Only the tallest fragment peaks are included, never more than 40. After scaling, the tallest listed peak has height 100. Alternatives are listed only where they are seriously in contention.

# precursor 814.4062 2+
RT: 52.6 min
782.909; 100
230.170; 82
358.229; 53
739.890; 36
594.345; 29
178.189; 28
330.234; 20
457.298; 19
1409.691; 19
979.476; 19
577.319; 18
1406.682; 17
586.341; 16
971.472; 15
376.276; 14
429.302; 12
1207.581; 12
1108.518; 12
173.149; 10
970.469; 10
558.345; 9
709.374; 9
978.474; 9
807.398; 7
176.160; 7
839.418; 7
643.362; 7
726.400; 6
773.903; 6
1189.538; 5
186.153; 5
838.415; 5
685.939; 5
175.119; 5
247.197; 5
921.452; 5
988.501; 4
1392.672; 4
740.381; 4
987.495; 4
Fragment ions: 230.170 is whole tag; 330.234 is a1; 358.229 is b1; 376.276 is y1; 429.302 is a2; 457.298 is b2; 558.345 is a3; 577.319 is y2-NH3; 586.341 is b3; 594.345 is y2; 643.362 is b4; 709.374 is y3; 726.400 is b5-CH4SO; 838.415 is y4; 921.452 is y5-CH4SO; 970.469 is b7-CH4SO; 978.474 is y6-CH4SO
Candidate: [+229.1629]-QVEGM[+15.9949]EDW[+31.9898]K[+229.1629]
Certainty: 90%
Modified residues: a TMT 6/10/11-plex tag on the N-terminus, oxidation on M5, dioxidation on W8 and a TMT 6/10/11-plex tag on K9
Chemical formula: C64[13C]8H112N14[15N]2O24S
Calculated monoisotopic mass: 1626.7965 Da
From protein: Zinc-alpha-2-glycoprotein (AZGP1, P25311)
Protein positions: 76-84
Species: Homo sapiens
Neutral mass: 1626.798 Da
Order taken from the database: none

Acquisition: The sample was prepared from Homo sapiens. Digestion protease: trypsin. Instrument: Q Exactive; fragmentation: HCD.